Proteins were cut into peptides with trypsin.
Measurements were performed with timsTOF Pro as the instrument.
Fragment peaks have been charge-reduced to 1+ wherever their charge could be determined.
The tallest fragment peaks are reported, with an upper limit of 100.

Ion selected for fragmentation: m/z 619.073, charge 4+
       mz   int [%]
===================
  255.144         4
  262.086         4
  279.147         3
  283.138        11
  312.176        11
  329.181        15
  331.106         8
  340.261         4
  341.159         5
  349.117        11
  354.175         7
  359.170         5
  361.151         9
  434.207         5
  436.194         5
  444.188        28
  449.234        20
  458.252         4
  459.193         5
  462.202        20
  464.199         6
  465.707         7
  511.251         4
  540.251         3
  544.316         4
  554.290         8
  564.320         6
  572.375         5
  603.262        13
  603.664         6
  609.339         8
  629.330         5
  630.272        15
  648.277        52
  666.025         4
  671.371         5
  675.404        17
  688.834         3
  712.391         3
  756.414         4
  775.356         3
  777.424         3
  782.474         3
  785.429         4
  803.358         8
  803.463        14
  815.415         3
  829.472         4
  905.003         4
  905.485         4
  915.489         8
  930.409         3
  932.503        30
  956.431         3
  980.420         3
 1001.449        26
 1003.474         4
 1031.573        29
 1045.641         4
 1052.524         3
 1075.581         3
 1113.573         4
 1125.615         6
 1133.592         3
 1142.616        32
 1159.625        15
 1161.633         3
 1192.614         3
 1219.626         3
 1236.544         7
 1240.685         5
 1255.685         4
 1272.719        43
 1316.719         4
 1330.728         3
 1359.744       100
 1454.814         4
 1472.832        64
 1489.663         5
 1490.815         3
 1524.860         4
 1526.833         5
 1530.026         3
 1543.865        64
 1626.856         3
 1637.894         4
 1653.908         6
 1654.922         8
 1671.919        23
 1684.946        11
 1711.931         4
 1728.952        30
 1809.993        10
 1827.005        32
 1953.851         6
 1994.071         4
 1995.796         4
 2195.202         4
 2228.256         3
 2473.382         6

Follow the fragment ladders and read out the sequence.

The precursor ion (m/z 619.073, charge 4+) has a neutral mass of 2472.263 Da.

y series, read from the C-terminus, starting from water plus a proton (19.018):
y2 312.176: +293.158 = a gap (could be H + R, in either order)
y3 449.234: +137.058 = H
y5 675.404: +226.170 = perhaps L/I + L/I
y6 803.463: +128.059 = Q
y7 932.503: +129.040 = E
y8 1031.573: +99.070 = V
y9 1159.625: +128.052 = Q
y10 1272.719: +113.094 = L/I
y11 1359.744: +87.025 = S
y12 1472.832: +113.088 = L/I
y13 1543.865: +71.033 = A
y14 1671.919: +128.054 = Q
y15 1728.952: +57.033 = G
Delta (MH+ - last y): 744.32 = a gap, left open

From a start of one proton (1.007), the b ions read from the N-terminal end:
b2 262.086: +261.079 = a gap (could be C(+57.02) + T, or M(+15.99) + N, in either order)
b3 349.117: +87.031 = S
b4 462.202: +113.085 = L/I
b5 648.277: +186.075 = W
b(n) 930.409: +282.132 = a gap, left open
b(n) 1001.449: +71.040 = A

Given the precursor mass, the b ion at 648.277 and the y ion at 1728.952 break bonds that are 97.05 apart: P

Result: [261.079 Da]SLWPGQALSLQVEQ[226.170 Da]H[293.158 Da], incomplete where a mass is shown. Mass does not tell L from I, so L stands for either.

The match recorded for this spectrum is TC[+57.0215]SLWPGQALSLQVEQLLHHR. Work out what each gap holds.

TC[+57.0215] accounts for the 261.079 gap (calc. 261.078).
LL accounts for the 226.170 gap (calc. 226.168).
HR accounts for the 293.158 gap (calc. 293.160).
Peptide mass: 2472.270 Da (calculated).

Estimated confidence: 0.99
What each peak is: b2 at 262.086; PGQ internal at 283.138; y2 at 312.176; SLQ internal at 329.181; b3-H2O at 331.106; WPG internal at 341.159; b3 at 349.117; PGQA internal at 354.175; C[+57.0215]SL internal at 361.151; a4 at 434.207; b4-H2O at 444.188; y3 at 449.234; b4 at 462.202; PGQALS internal at 554.290; y16+++ at 609.339; b5-H2O at 630.272; b5 at 648.277; y17+++ at 671.371; y5 at 675.404; y6 at 803.463; y16-NH3++ at 905.003; y7-NH3 at 915.489; b8 at 930.409; y7 at 932.503; b9 at 1001.449; y8 at 1031.573; y9-NH3 at 1142.616; y9 at 1159.625; y10-NH3 at 1255.685; y10 at 1272.719; y11 at 1359.744; y12-H2O at 1454.814; y12 at 1472.832; y13-NH3 at 1526.833; y13 at 1543.865; y14-H2O at 1653.908; y14-NH3 at 1654.922; y14 at 1671.919; y15-NH3 at 1711.931; y15 at 1728.952; y17-H2O at 1994.071